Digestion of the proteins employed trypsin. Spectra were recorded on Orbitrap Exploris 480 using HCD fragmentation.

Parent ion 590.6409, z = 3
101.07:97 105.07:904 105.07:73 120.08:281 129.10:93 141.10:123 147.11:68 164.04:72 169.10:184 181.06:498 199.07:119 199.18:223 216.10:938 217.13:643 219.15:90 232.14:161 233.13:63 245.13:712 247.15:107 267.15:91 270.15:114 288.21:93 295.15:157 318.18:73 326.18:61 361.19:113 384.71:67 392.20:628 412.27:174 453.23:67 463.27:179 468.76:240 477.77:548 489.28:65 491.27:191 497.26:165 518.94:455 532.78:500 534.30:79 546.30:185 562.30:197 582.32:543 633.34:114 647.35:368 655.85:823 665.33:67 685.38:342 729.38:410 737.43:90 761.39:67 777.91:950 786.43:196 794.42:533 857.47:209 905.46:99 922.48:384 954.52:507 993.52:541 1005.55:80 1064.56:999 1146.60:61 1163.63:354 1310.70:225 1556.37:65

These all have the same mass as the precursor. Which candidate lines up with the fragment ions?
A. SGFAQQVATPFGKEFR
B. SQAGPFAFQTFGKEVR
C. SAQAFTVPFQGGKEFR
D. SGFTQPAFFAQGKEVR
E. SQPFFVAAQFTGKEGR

Select E (SQPFFVAAQFTGKEGR). Matched b and y ions per candidate: 1 for A, 2 for B, 1 for C, 0 for D and 18 for E.

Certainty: 0.99
Assigned peaks:
1064.56  y(10)
777.91  y(14)²⁺
216.10  b(2)
655.85  y(12)²⁺
245.13  int(PF)
217.13  int(PF-CO)
392.20  int(PFF)
582.32  y(11)²⁺
993.52  y(9)
794.42  y(7)
532.78  y(10)²⁺
518.94  y(14)³⁺
729.38  y(13)²⁺
922.48  y(8)
647.35  y(6)
1163.63  y(11)
120.08  F immonium
1310.70  y(12)
562.30  int(PFFVA)
491.27  int(PFFV)
546.30  y(5)
497.26  y(9)²⁺
232.14  y(2)
295.15  int(FF)
199.07  b(2)-NH3
633.34  int(PFFVAA)
361.19  y(3)
247.15  int(FV)
905.46  y(8)-NH3
101.07  Q immonium
267.15  int(FF-CO)
219.15  int(FV-CO)
318.18  int(FVA)
453.23  y(8)-NH3²⁺
489.28  y(4)
1146.60  y(11)-NH3